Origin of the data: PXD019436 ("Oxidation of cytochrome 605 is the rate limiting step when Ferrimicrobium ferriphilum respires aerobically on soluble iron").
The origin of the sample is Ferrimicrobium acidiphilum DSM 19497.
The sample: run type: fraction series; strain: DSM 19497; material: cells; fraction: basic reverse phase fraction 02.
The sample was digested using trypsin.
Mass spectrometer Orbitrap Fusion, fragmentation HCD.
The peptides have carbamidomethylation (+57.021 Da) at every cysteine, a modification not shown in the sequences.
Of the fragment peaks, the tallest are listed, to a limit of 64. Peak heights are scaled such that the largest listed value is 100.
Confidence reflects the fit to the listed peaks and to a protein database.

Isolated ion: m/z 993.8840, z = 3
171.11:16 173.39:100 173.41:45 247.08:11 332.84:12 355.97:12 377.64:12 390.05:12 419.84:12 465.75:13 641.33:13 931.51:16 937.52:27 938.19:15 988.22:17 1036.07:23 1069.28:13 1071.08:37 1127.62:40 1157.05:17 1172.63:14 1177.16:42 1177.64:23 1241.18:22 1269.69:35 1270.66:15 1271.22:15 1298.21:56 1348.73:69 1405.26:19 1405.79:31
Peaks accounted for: b2 (171.11), precursor-NH3(3+) (988.22), y20(2+) (1071.08), y21(2+) (1127.62), y11 (1172.63), y22(2+) (1177.16), y23(2+) (1241.18), y24(2+) (1269.69), y25(2+) (1298.21), y26(2+) (1348.73), y27(2+) (1405.26)
Call: AVLTGGQVIAEEVGLKLENATLDLLGEAR (90%)
Modifications: none | Monoisotopic mass: 2978.6288 Da | Precursor error: +0.5 ppm | Intensity explained: 46% | Bond coverage: 9 of 28 | Specificity: one end was not made by the enzyme